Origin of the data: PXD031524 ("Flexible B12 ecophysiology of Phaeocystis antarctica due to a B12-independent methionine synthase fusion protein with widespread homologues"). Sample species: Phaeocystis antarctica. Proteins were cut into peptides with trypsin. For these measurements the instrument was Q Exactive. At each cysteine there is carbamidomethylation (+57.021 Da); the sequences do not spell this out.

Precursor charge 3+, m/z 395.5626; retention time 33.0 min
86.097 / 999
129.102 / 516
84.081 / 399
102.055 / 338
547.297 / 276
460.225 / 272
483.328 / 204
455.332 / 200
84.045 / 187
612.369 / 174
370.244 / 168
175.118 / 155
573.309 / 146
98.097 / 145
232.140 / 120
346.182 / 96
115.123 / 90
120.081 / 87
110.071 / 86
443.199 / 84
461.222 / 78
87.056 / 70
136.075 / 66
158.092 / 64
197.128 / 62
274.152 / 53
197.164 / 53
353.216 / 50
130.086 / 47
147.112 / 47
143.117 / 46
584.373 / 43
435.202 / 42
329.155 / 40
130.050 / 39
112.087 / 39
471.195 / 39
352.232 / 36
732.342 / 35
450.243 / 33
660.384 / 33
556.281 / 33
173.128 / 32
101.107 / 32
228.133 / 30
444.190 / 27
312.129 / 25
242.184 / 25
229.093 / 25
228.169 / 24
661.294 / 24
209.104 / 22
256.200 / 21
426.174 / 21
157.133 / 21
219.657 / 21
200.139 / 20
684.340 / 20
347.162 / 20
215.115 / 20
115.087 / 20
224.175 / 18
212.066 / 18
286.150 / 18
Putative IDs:
1. KGLLAEINNGR, probability 85%
2. KGLALEINNGR, probability 15%
Mods: none
Molecular formula: C50H89N17O16
Calculated mass: 1183.6673 Da
Intensity explained: 59%
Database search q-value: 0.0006
Source protein: Chlorophyll a-b binding protein, chloroplastic (PANT1444_LOCUS19392, A0A7S0I1P5)
Measured neutral mass: 1183.666 Da
Termini: one end was not made by the enzyme
Residues whose order the peaks leave open: K1-A5
Peak annotations (top candidate): 84.05 -> E-H2O immonium, 84.08 -> K-NH3 immonium, 86.10 -> L/I immonium, 87.06 -> N immonium, 101.11 -> a1, 102.06 -> E immonium, 112.09 -> R-NH3 immonium, 158.09 -> y1-NH3, 175.12 -> y1, 215.12 -> y2-NH3, 232.14 -> y2, 329.16 -> y3-NH3, 346.18 -> y3, 443.20 -> y4-NH3, 455.33 -> a5, 460.23 -> y4, 483.33 -> b5, 556.28 -> y5-NH3, 573.31 -> y5, 584.37 -> a6, 612.37 -> b6, 684.34 -> y6-H2O